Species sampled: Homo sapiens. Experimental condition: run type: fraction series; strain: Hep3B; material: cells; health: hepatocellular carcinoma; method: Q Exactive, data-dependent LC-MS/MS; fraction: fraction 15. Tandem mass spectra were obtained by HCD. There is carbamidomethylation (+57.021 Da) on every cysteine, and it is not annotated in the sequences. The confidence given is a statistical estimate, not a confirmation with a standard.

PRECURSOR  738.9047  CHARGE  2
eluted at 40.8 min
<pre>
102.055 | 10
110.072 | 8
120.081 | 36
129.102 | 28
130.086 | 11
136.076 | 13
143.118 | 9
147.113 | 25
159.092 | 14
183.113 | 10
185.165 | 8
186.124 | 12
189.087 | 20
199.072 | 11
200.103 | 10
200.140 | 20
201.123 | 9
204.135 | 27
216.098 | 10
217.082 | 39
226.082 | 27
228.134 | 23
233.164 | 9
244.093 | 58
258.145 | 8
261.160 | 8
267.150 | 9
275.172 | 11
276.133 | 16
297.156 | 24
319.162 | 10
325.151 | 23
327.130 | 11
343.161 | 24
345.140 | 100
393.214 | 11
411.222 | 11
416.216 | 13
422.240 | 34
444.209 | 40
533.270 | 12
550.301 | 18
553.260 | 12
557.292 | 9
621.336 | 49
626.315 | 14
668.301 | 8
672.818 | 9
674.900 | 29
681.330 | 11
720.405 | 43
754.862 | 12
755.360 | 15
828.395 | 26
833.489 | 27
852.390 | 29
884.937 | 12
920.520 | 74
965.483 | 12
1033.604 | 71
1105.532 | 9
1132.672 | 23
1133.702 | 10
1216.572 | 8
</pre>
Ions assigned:
345.140 b3
920.520 y8
1033.604 y9
621.336 y5
720.405 y6
444.209 b4
217.082 b2
120.081 Imm-F
422.240 y3
129.102 y1-H2O
833.489 y7
147.113 y1
1132.672 y10
228.134 internal QV
200.140 internal QV-CO
189.087 a2
550.301 y4
276.133 internal QF
626.315 b6-H2O
416.216 a4
533.270 y4-NH3
199.072 b2-H2O
275.172 y2
130.086 y1-NH3
327.130 b3-H2O
183.113 internal LS-H2O
102.055 Imm-E
200.103 internal AQ
201.123 internal LS
557.292 b5
258.145 y2-NH3
Top candidate: SEQVLSLVAQFQK, probability 99%
Mods: none | Theoretical neutral mass: 1475.7984 Da | Precursor neutral mass: 1475.795 Da | Order taken from the database: S1-E2